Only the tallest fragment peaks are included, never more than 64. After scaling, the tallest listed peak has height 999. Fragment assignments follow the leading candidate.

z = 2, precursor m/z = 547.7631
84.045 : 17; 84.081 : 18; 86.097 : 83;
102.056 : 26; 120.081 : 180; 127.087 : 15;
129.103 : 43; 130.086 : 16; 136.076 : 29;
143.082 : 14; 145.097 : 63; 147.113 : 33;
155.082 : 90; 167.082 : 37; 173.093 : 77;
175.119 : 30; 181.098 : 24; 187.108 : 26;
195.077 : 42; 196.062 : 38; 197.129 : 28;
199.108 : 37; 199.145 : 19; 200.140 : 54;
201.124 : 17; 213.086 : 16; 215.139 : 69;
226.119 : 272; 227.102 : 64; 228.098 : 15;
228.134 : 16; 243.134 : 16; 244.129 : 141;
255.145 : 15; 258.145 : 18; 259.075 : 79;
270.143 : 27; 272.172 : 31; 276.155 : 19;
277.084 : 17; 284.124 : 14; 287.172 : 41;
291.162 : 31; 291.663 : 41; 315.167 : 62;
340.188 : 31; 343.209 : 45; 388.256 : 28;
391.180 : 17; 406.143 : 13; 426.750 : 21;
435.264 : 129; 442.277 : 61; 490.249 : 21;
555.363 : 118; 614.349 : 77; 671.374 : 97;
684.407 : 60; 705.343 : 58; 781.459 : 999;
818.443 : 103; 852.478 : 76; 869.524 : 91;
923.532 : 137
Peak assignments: 84.05 [Imm-E-H2O] | 84.08 [Imm-K-NH3] | 86.10 [Imm-L/I] | 102.06 [a1] | 120.08 [Imm-F] | 129.10 [y1-H2O] | 130.09 [y1-NH3] | 147.11 [y1] | 213.09 [b2-CH4SO] | 259.08 [b2-H2O] | 277.08 [b2] | 388.26 [y4] | 406.14 [b3-H2O] | 614.35 [y6] | 671.37 [y7] | 818.44 [y8]
Top hit: EM[Oxidation]FGPEGALK
Confidence in the match: 99%
Formula: C48H75N11O16S
Theoretical neutral mass: 1093.5114 Da
Explained intensity: 20%
Backbone bonds with an ion: 5 of 9
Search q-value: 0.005
Protein's organism: Homo sapiens

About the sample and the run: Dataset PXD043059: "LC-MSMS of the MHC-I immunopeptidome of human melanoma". The sample was sourced from Homo sapiens. Keep in mind that nobody digested this sample with a protease before measuring it. The measurements were made on orbitrap.